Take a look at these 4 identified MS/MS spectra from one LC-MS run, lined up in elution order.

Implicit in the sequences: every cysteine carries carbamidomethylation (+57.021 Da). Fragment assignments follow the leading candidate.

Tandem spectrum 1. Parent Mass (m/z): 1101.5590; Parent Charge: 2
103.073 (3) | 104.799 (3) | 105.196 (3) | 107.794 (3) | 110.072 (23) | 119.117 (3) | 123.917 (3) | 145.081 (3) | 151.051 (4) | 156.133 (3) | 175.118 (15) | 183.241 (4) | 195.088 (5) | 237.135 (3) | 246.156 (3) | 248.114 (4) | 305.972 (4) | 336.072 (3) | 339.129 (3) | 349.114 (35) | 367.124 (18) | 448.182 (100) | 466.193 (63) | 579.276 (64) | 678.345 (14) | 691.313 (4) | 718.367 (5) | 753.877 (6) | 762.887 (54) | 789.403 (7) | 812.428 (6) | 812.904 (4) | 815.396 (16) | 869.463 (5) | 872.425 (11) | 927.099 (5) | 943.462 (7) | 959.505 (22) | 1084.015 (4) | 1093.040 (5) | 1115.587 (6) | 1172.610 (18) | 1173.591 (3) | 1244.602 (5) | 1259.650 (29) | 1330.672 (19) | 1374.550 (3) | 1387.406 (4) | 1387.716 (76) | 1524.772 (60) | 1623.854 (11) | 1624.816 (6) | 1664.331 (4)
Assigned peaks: y1 +R 175.118; y2 +A 246.156; y6 718.367; y7 +A 789.403; y9 +GL 959.505; y11 +GV 1115.587; y12 +G 1172.610; y13 +S 1259.650; y14 +A 1330.672; y15 +G 1387.716; y16 +H 1524.772; y16²⁺ 762.887; y17 +V 1623.854; y17²⁺ 812.428; b4 367.124; b5 +V 466.193; b6 +L 579.276; b7 +V 678.345; b8 +H 815.396; b9 +G 872.425; b10 +A 943.462; y16-H2O²⁺ 753.877; b4-H2O 349.114; b5-H2O 448.182; a4 339.129; parent-NH3²⁺ 1093.040; internal HG 195.088; internal VH 237.135; H immonium 110.072
Leading candidate: AGESVLVHGASGGVGLAACQIAR and a sodium ion in place of a proton (+21.982 Da), position not fixed by the fragments
P(correct): 0.90

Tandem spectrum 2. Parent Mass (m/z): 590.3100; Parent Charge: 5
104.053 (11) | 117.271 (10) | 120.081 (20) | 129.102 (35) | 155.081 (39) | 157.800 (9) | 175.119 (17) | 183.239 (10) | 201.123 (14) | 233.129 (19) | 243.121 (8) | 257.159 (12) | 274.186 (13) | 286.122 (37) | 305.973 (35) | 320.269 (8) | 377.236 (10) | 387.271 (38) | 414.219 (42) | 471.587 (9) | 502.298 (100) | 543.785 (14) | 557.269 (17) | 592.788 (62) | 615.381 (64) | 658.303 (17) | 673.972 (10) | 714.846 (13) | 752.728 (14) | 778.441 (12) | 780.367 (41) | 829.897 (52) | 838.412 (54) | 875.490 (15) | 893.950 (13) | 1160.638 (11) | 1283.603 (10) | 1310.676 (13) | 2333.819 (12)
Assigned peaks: y1 +R 175.119; y2 +V 274.186; y3 +I 387.271; y4 +D 502.298; y5 +L 615.381; y6 +Y 778.441; y7 +P 875.490; b5 557.269; b11²⁺ 592.788; b12²⁺ +M 658.303; b13²⁺ +L 714.846; b14²⁺ +M 780.367; b15²⁺ +V 829.897; b16²⁺ +K 893.950; y2-NH3 257.159; internal PG 155.081; internal PGM 286.122; internal KPGM 414.219; M immonium 104.053
Leading candidate: AVDRDVREGADMLMVKPGMPYLDIVR with an M+1 precursor
P(correct): 0.99

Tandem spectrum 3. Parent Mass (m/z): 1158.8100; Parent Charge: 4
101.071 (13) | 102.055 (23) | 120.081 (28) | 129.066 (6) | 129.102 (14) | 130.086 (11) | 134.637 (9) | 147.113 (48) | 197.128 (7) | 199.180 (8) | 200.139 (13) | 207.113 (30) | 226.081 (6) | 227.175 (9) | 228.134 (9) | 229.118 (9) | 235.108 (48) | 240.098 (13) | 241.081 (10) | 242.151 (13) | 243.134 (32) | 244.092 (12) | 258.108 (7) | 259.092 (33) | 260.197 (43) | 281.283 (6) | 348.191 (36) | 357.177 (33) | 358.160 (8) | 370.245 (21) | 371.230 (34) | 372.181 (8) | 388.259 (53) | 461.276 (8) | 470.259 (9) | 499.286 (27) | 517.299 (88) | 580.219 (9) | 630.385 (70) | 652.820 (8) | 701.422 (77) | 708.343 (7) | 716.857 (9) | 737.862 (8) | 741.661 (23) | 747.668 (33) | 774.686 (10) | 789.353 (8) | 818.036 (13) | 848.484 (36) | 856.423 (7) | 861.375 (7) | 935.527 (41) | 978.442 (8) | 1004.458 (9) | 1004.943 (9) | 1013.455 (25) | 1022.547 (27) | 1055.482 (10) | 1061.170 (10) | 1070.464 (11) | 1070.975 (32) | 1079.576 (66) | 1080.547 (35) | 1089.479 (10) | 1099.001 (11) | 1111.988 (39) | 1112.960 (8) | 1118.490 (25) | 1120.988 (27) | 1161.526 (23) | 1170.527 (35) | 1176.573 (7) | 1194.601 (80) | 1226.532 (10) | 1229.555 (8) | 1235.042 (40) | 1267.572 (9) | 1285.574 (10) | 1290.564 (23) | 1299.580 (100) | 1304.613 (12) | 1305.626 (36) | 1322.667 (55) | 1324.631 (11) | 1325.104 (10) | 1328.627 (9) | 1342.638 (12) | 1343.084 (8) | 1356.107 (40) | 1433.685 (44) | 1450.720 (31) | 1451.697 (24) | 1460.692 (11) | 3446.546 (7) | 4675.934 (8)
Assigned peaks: y1 +K 147.113; y2 +L 260.197; y3 +Q 388.259; y4 +E 517.299; y5 +L 630.385; y6 +A 701.422; y7 +F 848.484; y8 +S 935.527; y9 +S 1022.547; y10 +G 1079.576; y11 +D 1194.601; y12 +Q 1322.667; y13 +Q 1450.720; y34³⁺ 1304.613; b2 +SF 235.108; b3 +I 348.191; b4 +L 461.276; b7 +EEH 856.423; b9 +M[+15.9949]D 1118.490; b17²⁺ 1013.455; b18²⁺ +N 1070.464; b19²⁺ +T 1120.988; b19³⁺ 747.668; b20²⁺ +V 1170.527; b21²⁺ +E 1235.042; b22²⁺ +E 1299.580; b23²⁺ +I 1356.107; y1-H2O 129.102; y1-NH3 130.086; y3-H2O 370.245; y3-NH3 371.230; y4-H2O 499.286; y11-H2O 1176.573; y12-NH3 1305.626; y12-H2O²⁺ 652.820; y13-NH3 1433.685; y13-H2O²⁺ 716.857; b10-NH3 1229.555; b11-NH3 1342.638; b17-H2O²⁺ 1004.458; b17-NH3²⁺ 1004.943; b19-H2O²⁺ 1111.988; b20-H2O²⁺ 1161.526; b21-NH3²⁺ 1226.532; b22-H2O²⁺ 1290.564; a2 207.113; internal IL-CO 199.180; internal IN-CO 200.139; internal EN-H2O 226.081; internal IL 227.175; internal IN 228.134; internal VE 229.118; internal EQ-H2O 240.098; internal EE-H2O 241.081; internal LQ 242.151; internal LE 243.134; internal EN 244.092; internal EQ 258.108; internal EE 259.092; internal IEN 357.177; internal VEE 358.160; internal IIEN 470.259; Q immonium 101.071; E immonium 102.055; F immonium 120.081; b18²⁺ iso1 1070.975
Leading candidate: SFILEEHM[+15.9949]DKINSCFSANTVEEIIENLQQDGSSFALEQLK with an M+2 precursor
P(correct): 0.90
Alternatives: SFILEEHM[+15.9949]DKINSCFSANTVEEIIEN[+0.9840]LQQDGSSFALEQLK with an M+1 precursor (prob. 0.05)
Either deamidation, or the instrument picked a heavier isotope.

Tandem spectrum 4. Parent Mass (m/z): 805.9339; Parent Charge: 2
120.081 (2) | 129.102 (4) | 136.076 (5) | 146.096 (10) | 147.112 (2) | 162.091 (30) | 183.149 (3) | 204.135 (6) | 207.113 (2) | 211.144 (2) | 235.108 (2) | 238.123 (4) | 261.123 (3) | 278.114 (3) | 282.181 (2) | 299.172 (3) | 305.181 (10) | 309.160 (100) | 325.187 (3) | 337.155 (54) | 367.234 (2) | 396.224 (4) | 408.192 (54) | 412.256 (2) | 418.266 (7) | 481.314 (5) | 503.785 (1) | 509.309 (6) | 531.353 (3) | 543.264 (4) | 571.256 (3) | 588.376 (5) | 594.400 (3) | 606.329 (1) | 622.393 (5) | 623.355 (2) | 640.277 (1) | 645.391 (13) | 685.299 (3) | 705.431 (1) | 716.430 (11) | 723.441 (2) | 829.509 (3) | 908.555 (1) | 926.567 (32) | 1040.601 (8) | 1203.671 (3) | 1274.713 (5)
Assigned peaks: y1 +K 147.112; y2 +G 204.135; y3 +T 305.181; y4 +L 418.266; y5 +L 531.353; y6 +G 588.376; y7 +G 645.391; y8 +A 716.430; y9 +L 829.509; y10 +P 926.567; y11 +N 1040.601; y12 +Y 1203.671; y13 +A 1274.713; b2 +[+26.0157]-FY 337.155; b3 +A 408.192; b4 +Y 571.256; b5 +N 685.299; y1-H2O 129.102; y10-H2O 908.555; a1 146.096; a2 309.160; a4 543.264; internal PL-CO 183.149; internal YA-CO 207.113; internal PL 211.144; internal YA 235.108; internal YN 278.114; internal PLA 282.181; internal LAGG 299.172; internal NPL 325.187; internal NPLA 396.224; internal PLAGGL 509.309; F immonium 120.081; Y immonium 136.076
Leading candidate: [+26.0157]-FYAYNPLAGGLLTGK
P(correct): 0.90

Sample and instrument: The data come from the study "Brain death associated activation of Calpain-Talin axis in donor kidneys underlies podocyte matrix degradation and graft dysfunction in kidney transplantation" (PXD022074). Biological source: Homo sapiens. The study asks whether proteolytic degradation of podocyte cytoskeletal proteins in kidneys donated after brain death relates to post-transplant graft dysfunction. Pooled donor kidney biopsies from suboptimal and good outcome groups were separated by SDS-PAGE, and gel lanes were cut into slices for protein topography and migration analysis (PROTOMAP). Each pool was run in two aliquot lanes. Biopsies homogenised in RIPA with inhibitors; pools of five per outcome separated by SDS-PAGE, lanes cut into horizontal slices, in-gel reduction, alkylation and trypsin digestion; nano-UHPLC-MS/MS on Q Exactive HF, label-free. Sample details: run type: fraction series; material: kidney cortex biopsy, pooled; fraction: gel slice 16. The proteins were cleaved with trypsin. Instrument: Q Exactive HF.